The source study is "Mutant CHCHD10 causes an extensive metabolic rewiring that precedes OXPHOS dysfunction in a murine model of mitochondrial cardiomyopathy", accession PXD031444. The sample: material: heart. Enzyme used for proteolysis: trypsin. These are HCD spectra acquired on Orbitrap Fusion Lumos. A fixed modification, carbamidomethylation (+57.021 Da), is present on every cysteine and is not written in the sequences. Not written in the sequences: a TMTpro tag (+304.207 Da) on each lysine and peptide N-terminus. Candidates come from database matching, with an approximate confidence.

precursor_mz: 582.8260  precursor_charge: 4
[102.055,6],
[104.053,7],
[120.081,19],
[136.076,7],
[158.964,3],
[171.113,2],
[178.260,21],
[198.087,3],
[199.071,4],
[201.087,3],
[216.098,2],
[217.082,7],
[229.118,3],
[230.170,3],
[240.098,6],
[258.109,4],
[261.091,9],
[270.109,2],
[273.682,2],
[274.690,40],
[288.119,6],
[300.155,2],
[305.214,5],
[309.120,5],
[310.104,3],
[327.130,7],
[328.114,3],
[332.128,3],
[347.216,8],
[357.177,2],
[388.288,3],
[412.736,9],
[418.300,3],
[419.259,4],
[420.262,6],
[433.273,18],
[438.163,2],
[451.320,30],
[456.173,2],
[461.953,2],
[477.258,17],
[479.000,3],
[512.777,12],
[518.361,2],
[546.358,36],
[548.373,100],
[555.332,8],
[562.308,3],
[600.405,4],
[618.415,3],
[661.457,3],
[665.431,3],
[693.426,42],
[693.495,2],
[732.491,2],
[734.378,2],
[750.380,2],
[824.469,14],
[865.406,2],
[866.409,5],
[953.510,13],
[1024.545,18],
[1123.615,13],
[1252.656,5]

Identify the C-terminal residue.
K = lysine.

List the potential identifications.
QLFMEAVEQSEALPK (99%)

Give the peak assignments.
* 102.055 = imm(E)
* 104.053 = imm(M)
* 120.081 = imm(F)
* 171.113 = internal AV
* 198.087 = internal QS-H2O
* 199.071 = internal SE-H2O
* 201.087 = internal EA
* 216.098 = internal QS
* 217.082 = internal SE
* 229.118 = internal VE
* 240.098 = internal EQ-H2O
* 258.109 = internal EQ
* 261.091 = internal ME
* 270.109 = internal SEA-H2O
* 274.690 = y2++
* 288.119 = internal SEA
* 300.155 = internal EAV
* 305.214 = cleaved tag
* 332.128 = internal MEA
* 357.177 = internal VEQ
* 433.273 = b1+
* 451.320 = y1+
* 518.361 = a2+
* 546.358 = b2+
* 548.373 = y2+
* 661.457 = y3+
* 665.431 = a3+
* 693.426 = b3+
* 732.491 = y4+
* 824.469 = b4+
* 953.510 = b5+
* 1024.545 = b6+
* 1123.615 = b7+
* 1252.656 = b8+

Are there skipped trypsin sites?
No missed sites.

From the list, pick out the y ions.
y1, y2, y3 and y4.